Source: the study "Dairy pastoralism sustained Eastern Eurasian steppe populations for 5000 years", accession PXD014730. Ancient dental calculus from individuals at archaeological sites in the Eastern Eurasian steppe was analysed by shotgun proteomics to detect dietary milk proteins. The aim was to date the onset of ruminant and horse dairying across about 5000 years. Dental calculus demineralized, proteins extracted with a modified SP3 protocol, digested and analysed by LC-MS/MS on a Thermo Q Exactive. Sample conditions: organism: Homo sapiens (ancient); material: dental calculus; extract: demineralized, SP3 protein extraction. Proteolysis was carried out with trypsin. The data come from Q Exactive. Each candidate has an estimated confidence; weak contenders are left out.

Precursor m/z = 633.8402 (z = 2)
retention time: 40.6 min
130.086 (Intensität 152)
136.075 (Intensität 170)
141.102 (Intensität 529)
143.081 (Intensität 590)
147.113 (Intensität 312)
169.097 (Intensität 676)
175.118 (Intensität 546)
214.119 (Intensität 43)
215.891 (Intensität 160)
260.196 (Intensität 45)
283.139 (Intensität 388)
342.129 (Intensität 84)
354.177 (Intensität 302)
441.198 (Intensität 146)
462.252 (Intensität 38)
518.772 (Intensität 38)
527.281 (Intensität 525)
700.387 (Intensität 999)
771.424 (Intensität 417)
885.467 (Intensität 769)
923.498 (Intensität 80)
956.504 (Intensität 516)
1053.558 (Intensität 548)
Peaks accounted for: 147.113: y(1); 260.196: y(2); 700.387: y(6); 771.424: y(7); 885.467: y(8); 956.504: y(9); 1053.558: y(10); 527.281: y(10)++; 143.081: b(2); 214.119: b(3); 130.086: y(1)-NH3; 518.772: y(10)-NH3++; 141.102: int(AP-CO); 169.097: int(AP); 283.139: int(PAN); 342.129: int(PED); 354.177: int(APAN); 441.198: int(PEDV)
Call: AAAPANAPEDVIK
Confidence: 99%
Mods: none; Formula: C55H91N15O19; Error: +3.4 ppm; Share of listed intensity explained: 88%; Bond coverage: 8 of 12; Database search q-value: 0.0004; Observed mass: 1265.666 Da; Order not fixed by the main ion series: P8-V11